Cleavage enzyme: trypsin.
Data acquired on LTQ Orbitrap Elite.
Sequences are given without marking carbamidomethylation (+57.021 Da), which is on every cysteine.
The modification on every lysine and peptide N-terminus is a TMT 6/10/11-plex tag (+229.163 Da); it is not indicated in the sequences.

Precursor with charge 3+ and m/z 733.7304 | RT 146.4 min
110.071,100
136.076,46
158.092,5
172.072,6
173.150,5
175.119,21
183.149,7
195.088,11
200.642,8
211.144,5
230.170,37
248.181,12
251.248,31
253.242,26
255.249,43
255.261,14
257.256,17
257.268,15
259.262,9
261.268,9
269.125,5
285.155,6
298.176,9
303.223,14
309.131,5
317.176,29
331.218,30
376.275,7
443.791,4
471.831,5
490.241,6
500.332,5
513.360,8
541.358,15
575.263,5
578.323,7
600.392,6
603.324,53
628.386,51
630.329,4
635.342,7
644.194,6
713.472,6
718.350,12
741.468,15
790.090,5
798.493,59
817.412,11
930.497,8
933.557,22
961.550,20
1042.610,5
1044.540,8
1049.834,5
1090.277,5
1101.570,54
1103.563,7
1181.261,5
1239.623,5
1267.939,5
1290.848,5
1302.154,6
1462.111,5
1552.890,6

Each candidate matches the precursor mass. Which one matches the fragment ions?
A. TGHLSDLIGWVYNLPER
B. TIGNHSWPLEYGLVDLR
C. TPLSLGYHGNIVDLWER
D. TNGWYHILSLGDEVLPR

Candidate C. In terms of matched b and y ions, the counts are 2 for A, 2 for B, 16 for C and 3 for D.

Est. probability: 99%
Assignments:
ion	m/z
y1	175.119
y3	490.241
y4	603.324
y5	718.350
y6	817.412
y7	930.497
y8	1044.540
y9	1101.570
b1	331.218
b3	541.358
b4	628.386
b5	741.468
b6	798.493
b7	961.550
b9^2	578.323
b10^2	635.342
y1-NH3	158.092
a1	303.223
a3	513.360
a4	600.392
a5	713.472
a7	933.557
int GN	172.072
int PL-CO	183.149
int HG	195.088
int PL	211.144
int GNI	285.155
int PLS	298.176
int HGN	309.131
immonium H	110.071
immonium Y	136.076
whole tag	230.170